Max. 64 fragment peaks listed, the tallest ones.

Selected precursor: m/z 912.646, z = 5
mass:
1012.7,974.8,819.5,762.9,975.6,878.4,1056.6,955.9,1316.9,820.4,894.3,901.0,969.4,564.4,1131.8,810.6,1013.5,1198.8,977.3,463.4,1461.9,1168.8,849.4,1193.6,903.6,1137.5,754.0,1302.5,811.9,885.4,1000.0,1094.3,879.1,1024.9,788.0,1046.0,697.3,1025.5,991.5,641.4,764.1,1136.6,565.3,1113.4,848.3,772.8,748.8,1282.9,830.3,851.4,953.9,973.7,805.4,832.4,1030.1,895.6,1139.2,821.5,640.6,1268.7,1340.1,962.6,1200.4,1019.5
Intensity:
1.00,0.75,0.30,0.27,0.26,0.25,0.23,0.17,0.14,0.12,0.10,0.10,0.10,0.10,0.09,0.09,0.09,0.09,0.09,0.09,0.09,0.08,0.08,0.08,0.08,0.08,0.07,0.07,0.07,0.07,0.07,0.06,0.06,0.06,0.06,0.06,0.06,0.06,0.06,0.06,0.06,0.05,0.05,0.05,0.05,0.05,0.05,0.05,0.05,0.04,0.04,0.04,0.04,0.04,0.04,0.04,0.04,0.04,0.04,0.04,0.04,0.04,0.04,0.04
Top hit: HLIVTPSGC[+57.0215]GEQNMIGMTPTVIAVHYLDETEQ[+0.9840]WEKFGLEK
Est. probability: 0.60
Could also be: HLIVTPSGC[+57.0215]GEQNMIGMTPTVIAVHYLDETEQWEKFGLEK as its M+1 isotope 0.05
The extra dalton could be deamidation or an isotope peak.
Ions assigned under the best match: y21²⁺ 1268.7; y22³⁺ 878.4; y24³⁺ 955.9; y25²⁺ 1461.9; y27³⁺ 1056.6; b4 463.4; b5 564.4; b8 805.4; b13²⁺ 697.3; b15²⁺ 819.5; y7-H2O 832.4; y8-NH3 1019.5; b14²⁺ or y12²⁺ 762.9; y19²⁺ or b22²⁺ 1168.8

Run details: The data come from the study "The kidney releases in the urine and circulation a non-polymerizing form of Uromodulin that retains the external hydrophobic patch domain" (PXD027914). The biological source of the sample is Homo sapiens. Recorded for this sample: method: Orbitrap Fusion Lumos, trypsin digest, CID. Digest: trypsin. Fragmentation technique: CID. Fragment masses are of low resolution, good to about 0.5 m/z.